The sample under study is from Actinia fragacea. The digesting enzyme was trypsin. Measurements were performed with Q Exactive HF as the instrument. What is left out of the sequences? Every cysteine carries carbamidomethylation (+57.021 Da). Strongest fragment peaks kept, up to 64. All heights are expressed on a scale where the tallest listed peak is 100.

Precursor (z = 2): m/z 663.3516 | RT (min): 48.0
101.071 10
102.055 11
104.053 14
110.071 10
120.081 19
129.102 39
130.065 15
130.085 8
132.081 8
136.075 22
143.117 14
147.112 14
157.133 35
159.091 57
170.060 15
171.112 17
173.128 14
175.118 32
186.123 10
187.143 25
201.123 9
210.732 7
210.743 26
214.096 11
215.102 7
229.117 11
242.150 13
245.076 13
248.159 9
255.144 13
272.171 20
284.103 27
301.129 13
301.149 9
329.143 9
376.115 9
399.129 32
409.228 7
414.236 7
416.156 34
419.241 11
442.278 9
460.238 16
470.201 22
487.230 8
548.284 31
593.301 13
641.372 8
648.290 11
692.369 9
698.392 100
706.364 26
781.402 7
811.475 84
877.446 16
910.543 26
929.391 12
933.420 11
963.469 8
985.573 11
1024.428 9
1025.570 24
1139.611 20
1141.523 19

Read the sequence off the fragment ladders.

At charge 2+, a precursor m/z of 663.3516 gives a neutral mass of 1324.689 Da.

From the C-terminus, the y series, with water plus one proton (19.018) as its origin:
y1 175.118: +156.100 = R
y2 272.171: +97.053 = P
y4 442.278: +170.107 = perhaps A + V, or G + L/I (order unknown)
y6 641.372: +199.094 = perhaps A + Q (order unknown)
y7 698.392: +57.020 = G
y8 811.475: +113.083 = L/I
y9 910.543: +99.068 = V
y10 1025.570: +115.027 = D
y11 1139.611: +114.041 = N
Subtracting the last y ion from MH+: 186.08 = W

b ladder from the N-terminus, baseline proton = 1.007:
b2 301.129: +300.122 = perhaps H + Y, or N + W (order unknown)
b3 416.156: +115.027 = D

Sequence with mass gaps: WNDVLG(199.094 Da)(170.107 Da)PR. L = Leu or Ile.

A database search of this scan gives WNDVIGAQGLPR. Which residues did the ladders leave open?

199.094: AQ, 199.096 by calculation
170.107: GL, 170.106 by calculation
Its calculated mass is 1324.689 Da, and the precursor gives 1324.689.

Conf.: 99%
Peak labels: immonium Q (101.071), internal-IG-CO (143.117), immonium W (159.091), internal-IG (171.112), y1 (175.118), internal-DV (215.102), internal-IGA (242.150), y2-NH3 (255.144), y2 (272.171), b2-NH3 (284.103), b2 (301.129), internal-NDV (329.143), b3-NH3 (399.129), b3 (416.156), y4 (442.278), y6 (641.372), y7 (698.392), y8 (811.475), y9 (910.543), y10 (1025.570), y11 (1139.611)